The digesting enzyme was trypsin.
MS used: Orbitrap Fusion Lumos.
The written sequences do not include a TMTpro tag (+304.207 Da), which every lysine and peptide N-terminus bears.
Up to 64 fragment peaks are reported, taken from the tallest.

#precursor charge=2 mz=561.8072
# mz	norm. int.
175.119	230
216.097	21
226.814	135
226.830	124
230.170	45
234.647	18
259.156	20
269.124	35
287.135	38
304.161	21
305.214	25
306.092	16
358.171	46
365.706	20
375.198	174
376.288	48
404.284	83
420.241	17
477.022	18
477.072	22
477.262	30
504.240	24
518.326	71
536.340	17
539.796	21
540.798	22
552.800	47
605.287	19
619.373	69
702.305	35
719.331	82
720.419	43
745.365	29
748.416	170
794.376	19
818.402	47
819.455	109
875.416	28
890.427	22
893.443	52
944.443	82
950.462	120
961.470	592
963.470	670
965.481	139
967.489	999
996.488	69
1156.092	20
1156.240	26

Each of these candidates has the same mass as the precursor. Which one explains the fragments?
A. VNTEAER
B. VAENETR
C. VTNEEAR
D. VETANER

Candidate A. Matched b and y ions: 11 for A, 3 for B, 7 for C and 5 for D.

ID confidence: very high, 99%
Peak annotations: y1 (175.119), y2-NH3 (287.135), y2 (304.161), tag ion (305.214), y3-NH3 (358.171), y3 (375.198), a1 (376.288), b1 (404.284), y4 (504.240), b2 (518.326), precursor-H2O^2 (552.800), y5 (605.287), b3 (619.373), y6-NH3 (702.305), y6 (719.331), a4 (720.419), b4 (748.416), b5 (819.455)